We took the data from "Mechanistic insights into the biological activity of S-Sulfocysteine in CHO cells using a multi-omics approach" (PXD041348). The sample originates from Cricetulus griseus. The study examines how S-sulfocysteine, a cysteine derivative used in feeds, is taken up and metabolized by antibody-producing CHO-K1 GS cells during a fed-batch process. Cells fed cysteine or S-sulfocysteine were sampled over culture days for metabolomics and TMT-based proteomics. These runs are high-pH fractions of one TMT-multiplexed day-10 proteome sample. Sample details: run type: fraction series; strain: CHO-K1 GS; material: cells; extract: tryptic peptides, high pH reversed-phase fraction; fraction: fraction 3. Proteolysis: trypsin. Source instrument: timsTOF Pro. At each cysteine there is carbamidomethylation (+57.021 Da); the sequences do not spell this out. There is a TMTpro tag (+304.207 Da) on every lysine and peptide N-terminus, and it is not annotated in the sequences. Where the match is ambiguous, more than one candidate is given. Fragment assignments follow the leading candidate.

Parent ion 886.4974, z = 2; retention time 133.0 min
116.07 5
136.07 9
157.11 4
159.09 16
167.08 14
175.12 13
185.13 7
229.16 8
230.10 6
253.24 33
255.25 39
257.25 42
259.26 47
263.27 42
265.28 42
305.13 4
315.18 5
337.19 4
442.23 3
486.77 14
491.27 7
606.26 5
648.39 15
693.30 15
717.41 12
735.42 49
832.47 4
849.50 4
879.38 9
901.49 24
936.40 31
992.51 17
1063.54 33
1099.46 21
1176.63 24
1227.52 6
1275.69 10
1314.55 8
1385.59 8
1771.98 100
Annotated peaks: 1771.98 [parent] | 491.27 [b2]
Shortlist:
* ADPALCFLEK - 50%
* TLSEKETEAR - 5%
Another sequence also explains some of the peaks.
Neutral mass: 1770.980 Da
Apparently also in the isolation window: LTESPCALVASQYGWSGNMER [z=3] - 175.12 [y1] | 606.26 [y5] | 648.39 [b3] | 693.30 [y6] | 735.42 [b4] | 879.38 [y7] | 936.40 [y8] | 992.51 [b6] | 1063.54 [b7] | 1099.46 [y9] | 1176.63 [b8] | 1227.52 [y10] | 1275.69 [b9] | 1314.55 [y11] | 1385.59 [y12]